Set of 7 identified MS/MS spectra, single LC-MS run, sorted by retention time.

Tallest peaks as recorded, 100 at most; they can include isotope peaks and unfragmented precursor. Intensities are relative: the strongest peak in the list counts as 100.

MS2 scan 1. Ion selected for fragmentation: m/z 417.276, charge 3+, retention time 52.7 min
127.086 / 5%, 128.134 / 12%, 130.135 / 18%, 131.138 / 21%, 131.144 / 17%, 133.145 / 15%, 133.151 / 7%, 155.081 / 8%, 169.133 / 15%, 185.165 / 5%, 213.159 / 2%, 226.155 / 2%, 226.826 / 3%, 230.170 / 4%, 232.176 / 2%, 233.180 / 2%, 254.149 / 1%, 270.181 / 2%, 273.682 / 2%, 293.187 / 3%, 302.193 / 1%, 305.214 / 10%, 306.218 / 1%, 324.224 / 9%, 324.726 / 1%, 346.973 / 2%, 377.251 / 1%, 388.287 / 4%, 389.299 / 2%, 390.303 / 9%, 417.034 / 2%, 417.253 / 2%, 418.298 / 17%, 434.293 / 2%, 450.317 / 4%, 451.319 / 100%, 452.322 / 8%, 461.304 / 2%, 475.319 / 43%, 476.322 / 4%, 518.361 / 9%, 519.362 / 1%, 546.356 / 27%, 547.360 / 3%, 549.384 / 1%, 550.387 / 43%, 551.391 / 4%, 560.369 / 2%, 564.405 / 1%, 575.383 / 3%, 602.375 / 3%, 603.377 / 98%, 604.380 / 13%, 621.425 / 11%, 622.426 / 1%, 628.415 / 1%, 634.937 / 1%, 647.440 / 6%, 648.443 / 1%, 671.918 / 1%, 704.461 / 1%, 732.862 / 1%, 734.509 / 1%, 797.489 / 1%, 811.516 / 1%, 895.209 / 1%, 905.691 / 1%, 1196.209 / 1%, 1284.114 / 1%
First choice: [+304.2071]-IGAGPVK[+304.2071]
How sure: secure, 99%
Modifications: a TMTpro tag on the N-terminus and a TMTpro tag on K7; Bonds covered: 5 of 6
Annotation:
mz,ion
127.09,int GP-CO
128.13,reporter ion
130.14,reporter ion
131.14,reporter ion
131.14,reporter ion
133.15,reporter ion
133.15,reporter ion
155.08,int GP
254.15,int GPV
305.21,intact tag
306.22,intact tag iso1
324.22,y3^2
324.73,y3^2 iso1
390.30,a1
434.29,y1-NH3
451.32,y1
452.32,y1 iso1
475.32,b2
476.32,b2 iso1
518.36,a3
519.36,a3 iso1
546.36,b3
547.36,b3 iso1
550.39,y2
551.39,y2 iso1
575.38,a4
603.38,b4
604.38,b4 iso1
647.44,y3
648.44,y3 iso1
704.46,y4

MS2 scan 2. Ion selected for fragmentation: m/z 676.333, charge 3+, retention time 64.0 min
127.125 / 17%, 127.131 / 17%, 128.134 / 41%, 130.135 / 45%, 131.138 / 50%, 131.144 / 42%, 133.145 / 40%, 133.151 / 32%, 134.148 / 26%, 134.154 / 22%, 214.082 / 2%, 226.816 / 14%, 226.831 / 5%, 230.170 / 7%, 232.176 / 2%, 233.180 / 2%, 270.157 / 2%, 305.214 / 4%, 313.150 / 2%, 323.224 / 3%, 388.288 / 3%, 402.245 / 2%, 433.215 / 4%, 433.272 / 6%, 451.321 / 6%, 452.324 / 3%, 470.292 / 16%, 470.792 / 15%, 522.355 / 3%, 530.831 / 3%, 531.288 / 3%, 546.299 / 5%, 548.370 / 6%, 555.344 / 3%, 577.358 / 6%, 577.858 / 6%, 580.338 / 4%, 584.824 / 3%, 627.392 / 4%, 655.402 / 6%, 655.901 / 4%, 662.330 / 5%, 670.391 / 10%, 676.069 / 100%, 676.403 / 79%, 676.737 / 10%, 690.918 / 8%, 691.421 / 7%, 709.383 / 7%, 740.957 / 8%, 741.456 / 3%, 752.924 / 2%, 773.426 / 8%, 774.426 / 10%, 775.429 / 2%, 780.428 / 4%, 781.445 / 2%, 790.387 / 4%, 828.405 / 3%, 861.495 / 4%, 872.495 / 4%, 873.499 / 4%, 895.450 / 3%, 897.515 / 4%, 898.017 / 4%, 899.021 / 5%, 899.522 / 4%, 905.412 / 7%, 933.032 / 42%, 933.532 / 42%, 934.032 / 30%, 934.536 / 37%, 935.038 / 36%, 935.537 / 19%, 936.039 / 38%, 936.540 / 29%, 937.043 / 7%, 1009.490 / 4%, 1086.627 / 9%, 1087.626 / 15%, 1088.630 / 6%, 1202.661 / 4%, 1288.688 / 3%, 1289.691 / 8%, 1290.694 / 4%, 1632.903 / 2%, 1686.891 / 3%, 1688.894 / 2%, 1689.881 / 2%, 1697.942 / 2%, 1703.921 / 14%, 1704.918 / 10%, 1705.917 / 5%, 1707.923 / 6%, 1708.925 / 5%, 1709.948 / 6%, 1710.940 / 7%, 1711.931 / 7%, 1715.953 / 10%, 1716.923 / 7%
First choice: [+304.2071]-QFEADNIDQMEAVGR
How sure: probable, 90%
Modifications: a TMTpro tag on the N-terminus; Bonds covered: 11 of 14
Annotation:
mz,ion
127.13,reporter ion
127.13,reporter ion
128.13,reporter ion
130.14,reporter ion
131.14,reporter ion
131.14,reporter ion
133.15,reporter ion
133.15,reporter ion
134.15,reporter ion
134.15,reporter ion
305.21,intact tag
402.25,y4
433.27,b1
531.29,y5
580.34,b2
662.33,y6
709.38,b3
780.43,b4
790.39,y7
895.45,b5
905.41,y8
1009.49,b6
Further peaks fit a co-eluting peptide: [+304.2071]-K[+304.2071]SDLTVGAVLSGNR (3+), giving y4 433.22, y5 546.30, y8 773.43, y9 872.50, y11 1086.63, y13 1288.69

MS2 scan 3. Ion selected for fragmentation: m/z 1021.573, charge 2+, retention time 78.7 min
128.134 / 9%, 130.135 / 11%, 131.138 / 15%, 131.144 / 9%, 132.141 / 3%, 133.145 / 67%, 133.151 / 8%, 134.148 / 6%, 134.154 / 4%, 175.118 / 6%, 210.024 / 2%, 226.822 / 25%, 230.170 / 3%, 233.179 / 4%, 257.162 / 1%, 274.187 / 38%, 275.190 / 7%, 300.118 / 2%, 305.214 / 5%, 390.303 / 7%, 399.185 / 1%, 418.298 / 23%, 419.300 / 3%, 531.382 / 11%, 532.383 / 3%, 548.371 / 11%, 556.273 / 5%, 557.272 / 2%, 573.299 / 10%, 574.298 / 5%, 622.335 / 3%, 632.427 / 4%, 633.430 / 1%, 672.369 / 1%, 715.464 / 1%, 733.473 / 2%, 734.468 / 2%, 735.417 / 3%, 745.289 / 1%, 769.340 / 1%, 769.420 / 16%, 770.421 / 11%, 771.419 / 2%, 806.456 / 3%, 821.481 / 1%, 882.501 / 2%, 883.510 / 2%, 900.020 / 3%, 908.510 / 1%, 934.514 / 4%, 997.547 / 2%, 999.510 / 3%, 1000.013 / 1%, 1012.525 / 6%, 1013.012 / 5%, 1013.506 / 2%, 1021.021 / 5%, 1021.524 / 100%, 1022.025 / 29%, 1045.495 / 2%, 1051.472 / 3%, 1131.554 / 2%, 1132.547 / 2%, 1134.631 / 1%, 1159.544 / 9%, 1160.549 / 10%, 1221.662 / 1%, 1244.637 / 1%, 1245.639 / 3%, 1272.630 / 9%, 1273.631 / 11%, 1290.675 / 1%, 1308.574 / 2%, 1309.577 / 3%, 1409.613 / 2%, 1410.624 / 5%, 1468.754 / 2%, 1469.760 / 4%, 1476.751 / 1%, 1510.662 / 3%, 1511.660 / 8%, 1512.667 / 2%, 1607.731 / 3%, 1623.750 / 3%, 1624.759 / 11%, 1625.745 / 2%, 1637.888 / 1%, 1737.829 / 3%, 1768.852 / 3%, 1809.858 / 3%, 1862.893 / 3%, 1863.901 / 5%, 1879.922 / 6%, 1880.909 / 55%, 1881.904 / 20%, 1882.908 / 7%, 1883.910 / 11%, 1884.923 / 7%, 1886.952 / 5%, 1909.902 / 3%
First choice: [+304.2071]-TSELAQSLSSWPK[+304.2071]
How sure: probable, 90%
Modifications: a TMTpro tag on the N-terminus and a TMTpro tag on K13; Bonds covered: 7 of 12
Annotation:
mz,ion
128.13,reporter ion
130.14,reporter ion
131.14,reporter ion
131.14,reporter ion
132.14,reporter ion
133.15,reporter ion
133.15,reporter ion
134.15,reporter ion
134.15,reporter ion
305.21,intact tag
548.37,y2
622.34,b3
735.42,b4
806.46,b5
821.48,y4
908.51,y5
934.51,b6
1134.63,b8
1221.66,b9
1290.68,b10-H2O
1476.75,b11-H2O

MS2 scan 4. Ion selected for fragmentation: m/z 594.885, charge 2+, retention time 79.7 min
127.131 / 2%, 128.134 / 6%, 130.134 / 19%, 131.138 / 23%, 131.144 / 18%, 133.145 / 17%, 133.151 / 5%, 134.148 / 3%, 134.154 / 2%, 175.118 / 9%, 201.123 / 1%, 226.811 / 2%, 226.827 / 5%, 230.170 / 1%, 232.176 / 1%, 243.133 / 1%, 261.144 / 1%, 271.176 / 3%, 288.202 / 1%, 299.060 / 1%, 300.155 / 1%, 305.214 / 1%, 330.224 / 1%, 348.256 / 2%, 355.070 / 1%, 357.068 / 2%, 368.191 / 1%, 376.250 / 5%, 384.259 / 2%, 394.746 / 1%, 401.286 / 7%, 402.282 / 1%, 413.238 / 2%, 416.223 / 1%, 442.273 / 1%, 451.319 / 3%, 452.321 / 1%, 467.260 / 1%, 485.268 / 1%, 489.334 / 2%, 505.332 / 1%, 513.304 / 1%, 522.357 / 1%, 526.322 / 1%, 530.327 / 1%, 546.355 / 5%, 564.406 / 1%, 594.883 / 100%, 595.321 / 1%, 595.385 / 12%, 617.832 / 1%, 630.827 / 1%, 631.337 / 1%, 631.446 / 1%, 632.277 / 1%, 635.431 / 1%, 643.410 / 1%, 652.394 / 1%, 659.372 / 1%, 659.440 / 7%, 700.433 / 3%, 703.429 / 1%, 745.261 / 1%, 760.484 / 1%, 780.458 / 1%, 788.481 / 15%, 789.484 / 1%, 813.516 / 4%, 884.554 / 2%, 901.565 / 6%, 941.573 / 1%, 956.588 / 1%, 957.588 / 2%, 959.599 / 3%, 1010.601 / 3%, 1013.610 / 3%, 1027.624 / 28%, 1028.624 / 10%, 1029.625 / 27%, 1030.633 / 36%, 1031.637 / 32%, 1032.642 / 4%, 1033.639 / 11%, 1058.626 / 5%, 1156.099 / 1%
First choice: [+304.2071]-ALGIELLR
How sure: secure, 99%
Modifications: a TMTpro tag on the N-terminus; Bonds covered: 7 of 7
Annotation:
mz,ion
127.13,reporter ion
128.13,reporter ion
130.13,reporter ion
131.14,reporter ion
131.14,reporter ion
133.15,reporter ion
133.15,reporter ion
134.15,reporter ion
134.15,reporter ion
175.12,y1
271.18,y2-NH3
288.20,y2
300.16,int GIE
305.21,intact tag
348.26,a1
376.25,b1
384.26,y3-NH3
401.29,y3
413.24,int LGIE
489.33,b2
513.30,y4-NH3
530.33,y4
546.36,b3
594.88,precursor^2
595.39,precursor^2 iso1
631.45,a4
643.41,y5
659.44,b4
700.43,y6
760.48,a5
788.48,b5
789.48,b5 iso1
813.52,y7
901.57,b6

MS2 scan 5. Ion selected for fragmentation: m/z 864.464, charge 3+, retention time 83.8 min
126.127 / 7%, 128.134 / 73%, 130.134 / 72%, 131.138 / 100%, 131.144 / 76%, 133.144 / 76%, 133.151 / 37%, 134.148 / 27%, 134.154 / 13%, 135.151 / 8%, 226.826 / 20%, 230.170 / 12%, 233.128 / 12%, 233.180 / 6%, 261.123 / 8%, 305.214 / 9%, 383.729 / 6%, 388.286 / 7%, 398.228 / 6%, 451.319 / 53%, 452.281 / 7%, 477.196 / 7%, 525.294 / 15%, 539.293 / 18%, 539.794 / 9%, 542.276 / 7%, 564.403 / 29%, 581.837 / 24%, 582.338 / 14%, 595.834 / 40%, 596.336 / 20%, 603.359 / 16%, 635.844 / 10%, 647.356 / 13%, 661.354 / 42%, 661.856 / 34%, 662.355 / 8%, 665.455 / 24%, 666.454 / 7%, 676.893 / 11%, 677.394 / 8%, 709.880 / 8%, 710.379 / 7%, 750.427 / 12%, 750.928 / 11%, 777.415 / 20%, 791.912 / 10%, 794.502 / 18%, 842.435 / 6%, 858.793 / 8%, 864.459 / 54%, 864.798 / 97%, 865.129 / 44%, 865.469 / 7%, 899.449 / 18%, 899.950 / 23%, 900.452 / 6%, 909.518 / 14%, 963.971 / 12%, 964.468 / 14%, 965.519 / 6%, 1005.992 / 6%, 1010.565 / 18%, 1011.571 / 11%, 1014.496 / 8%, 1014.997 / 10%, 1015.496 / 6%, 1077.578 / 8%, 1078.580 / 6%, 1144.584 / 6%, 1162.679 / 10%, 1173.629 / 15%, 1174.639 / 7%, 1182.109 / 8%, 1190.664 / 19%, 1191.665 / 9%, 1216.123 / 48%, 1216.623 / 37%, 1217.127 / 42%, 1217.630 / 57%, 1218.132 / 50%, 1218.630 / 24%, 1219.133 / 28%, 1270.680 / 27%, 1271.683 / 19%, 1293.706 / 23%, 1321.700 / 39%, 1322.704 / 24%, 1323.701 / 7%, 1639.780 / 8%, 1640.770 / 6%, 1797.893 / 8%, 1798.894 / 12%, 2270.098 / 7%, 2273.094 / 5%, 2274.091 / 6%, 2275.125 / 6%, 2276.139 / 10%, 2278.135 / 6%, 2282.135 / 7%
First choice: [+304.2071]-FGREPWLMPYTDETLK[+304.2071]
How sure: secure, 99%
Modifications: a TMTpro tag on the N-terminus and a TMTpro tag on K16; Bonds covered: 11 of 15
Annotation:
mz,ion
126.13,reporter ion
128.13,reporter ion
130.13,reporter ion
131.14,reporter ion
131.14,reporter ion
133.14,reporter ion
133.15,reporter ion
134.15,reporter ion
134.15,reporter ion
135.15,reporter ion
233.13,int PY-CO
261.12,int PY
305.21,intact tag
451.32,y1
452.28,b1
477.20,int PYTD
539.29,b6^2
539.79,b6^2 iso1
564.40,y2
595.83,b7^2
596.34,b7^2 iso1
635.84,y8^2
661.35,b8^2
661.86,b8^2 iso1
662.36,b8^2 iso2
665.46,y3
666.45,y3 iso1
709.88,b9^2
710.38,b9^2 iso1
777.42,b4-NH3
842.44,y11-NH3^2
858.79,precursor-NH3^3
864.46,precursor^3
864.80,precursor^3 iso1
865.13,precursor^3 iso2
865.47,precursor^3 iso3
899.45,b12^2
899.95,b12^2 iso1
900.45,b12^2 iso2
909.52,y5
963.97,b13^2
964.47,b13^2 iso1
1010.57,y6
1011.57,y6 iso1
1014.50,b14^2
1015.00,b14^2 iso1
1015.50,b14^2 iso2
1077.58,b6
1078.58,b6 iso1
1173.63,y7
1174.64,y7 iso1
1190.66,b7
1191.67,b7 iso1
1270.68,y8
1271.68,y8 iso1
1293.71,a8
1321.70,b8
1322.70,b8 iso1
1323.70,b8 iso2
1797.89,b12
1798.89,b12 iso1

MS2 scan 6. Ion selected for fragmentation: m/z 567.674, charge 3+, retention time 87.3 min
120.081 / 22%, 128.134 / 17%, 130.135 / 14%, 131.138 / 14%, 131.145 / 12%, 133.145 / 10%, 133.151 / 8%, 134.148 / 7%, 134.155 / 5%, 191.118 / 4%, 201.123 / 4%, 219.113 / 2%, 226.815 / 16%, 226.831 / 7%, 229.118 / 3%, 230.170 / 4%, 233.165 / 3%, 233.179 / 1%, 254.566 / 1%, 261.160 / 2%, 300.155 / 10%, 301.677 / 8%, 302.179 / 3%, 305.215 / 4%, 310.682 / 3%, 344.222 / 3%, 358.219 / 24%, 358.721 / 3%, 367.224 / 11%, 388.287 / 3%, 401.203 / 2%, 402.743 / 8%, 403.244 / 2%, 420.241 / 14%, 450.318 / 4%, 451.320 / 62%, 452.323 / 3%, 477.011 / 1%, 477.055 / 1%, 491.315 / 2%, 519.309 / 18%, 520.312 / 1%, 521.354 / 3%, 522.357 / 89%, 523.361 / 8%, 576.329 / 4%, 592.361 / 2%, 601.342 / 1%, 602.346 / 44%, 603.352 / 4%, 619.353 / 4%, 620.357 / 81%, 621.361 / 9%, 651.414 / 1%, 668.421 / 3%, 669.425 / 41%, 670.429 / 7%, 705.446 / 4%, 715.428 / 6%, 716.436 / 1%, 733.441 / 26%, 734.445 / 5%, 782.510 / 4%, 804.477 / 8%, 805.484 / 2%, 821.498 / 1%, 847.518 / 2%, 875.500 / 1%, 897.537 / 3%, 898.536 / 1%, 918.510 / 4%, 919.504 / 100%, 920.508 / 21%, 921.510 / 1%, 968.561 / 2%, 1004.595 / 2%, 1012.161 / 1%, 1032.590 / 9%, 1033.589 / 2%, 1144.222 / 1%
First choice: [+304.2071]-DVTIADLFAK[+304.2071]
How sure: secure, 99%
Modifications: a TMTpro tag on the N-terminus and a TMTpro tag on K10; Bonds covered: 9 of 9
Annotation:
mz,ion
120.08,imm. F
128.13,reporter ion
130.14,reporter ion
131.14,reporter ion
131.15,reporter ion
133.15,reporter ion
133.15,reporter ion
134.15,reporter ion
134.16,reporter ion
191.12,int FA-CO
201.12,int VT
219.11,int FA
229.12,int DL
233.17,int LF-CO
261.16,int LF
300.16,int IAD
305.22,intact tag
401.20,int TIAD
420.24,b1
451.32,y1
452.32,y1 iso1
491.32,a2
519.31,b2
520.31,b2 iso1
522.36,y2
523.36,y2 iso1
592.36,a3
602.35,b3-H2O
603.35,b3-H2O iso1
620.36,b3
621.36,b3 iso1
651.41,y3-H2O
669.43,y3
670.43,y3 iso1
705.45,a4
715.43,b4-H2O
716.44,b4-H2O iso1
733.44,b4
734.45,b4 iso1
782.51,y4
804.48,b5
805.48,b5 iso1
897.54,y5
898.54,y5 iso1
919.50,b6
920.51,b6 iso1
921.51,b6 iso2
1004.60,a7
1032.59,b7
1033.59,b7 iso1

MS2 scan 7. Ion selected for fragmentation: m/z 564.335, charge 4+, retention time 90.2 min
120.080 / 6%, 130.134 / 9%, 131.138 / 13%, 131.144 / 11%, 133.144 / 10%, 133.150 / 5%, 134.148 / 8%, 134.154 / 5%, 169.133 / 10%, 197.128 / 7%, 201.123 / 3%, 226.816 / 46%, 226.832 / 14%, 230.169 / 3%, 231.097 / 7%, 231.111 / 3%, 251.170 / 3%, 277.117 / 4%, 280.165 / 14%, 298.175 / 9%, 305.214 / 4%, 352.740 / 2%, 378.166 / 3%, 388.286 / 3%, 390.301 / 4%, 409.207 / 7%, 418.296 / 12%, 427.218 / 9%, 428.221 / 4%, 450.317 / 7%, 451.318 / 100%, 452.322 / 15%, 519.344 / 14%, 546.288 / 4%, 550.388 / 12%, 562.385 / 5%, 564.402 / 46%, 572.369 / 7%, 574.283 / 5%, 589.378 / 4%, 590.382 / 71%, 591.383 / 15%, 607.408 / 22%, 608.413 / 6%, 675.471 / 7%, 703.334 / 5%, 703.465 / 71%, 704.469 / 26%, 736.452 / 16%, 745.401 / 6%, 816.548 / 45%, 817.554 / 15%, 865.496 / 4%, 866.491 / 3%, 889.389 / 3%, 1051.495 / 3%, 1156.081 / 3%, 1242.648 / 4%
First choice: [+304.2071]-ITAILPVTEFEEGVK[+304.2071]
How sure: secure, 99%
Modifications: a TMTpro tag on the N-terminus and a TMTpro tag on K15; Bonds covered: 11 of 14
Annotation:
mz,ion
120.08,imm. F
130.13,reporter ion
131.14,reporter ion
131.14,reporter ion
133.14,reporter ion
133.15,reporter ion
134.15,reporter ion
134.15,reporter ion
169.13,int PV-CO
197.13,int PV
201.12,int VT
231.10,int TE
277.12,int EF
280.17,int PVT-H2O
298.18,int PVT
305.21,intact tag
378.17,int TEF
390.30,a1
418.30,b1
427.22,int PVTE
428.22,int PVTE iso1
451.32,y1
452.32,y1 iso1
519.34,b2
550.39,y2
562.39,a3
572.37,b3-H2O
574.28,int PVTEF
590.38,b3
591.38,b3 iso1
607.41,y3
608.41,y3 iso1
675.47,a4
703.47,b4
704.47,b4 iso1
736.45,y4
816.55,b5
817.55,b5 iso1
865.50,y5
1242.65,y8

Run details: Digestion protease: trypsin. Spectrometer: Orbitrap Fusion Lumos.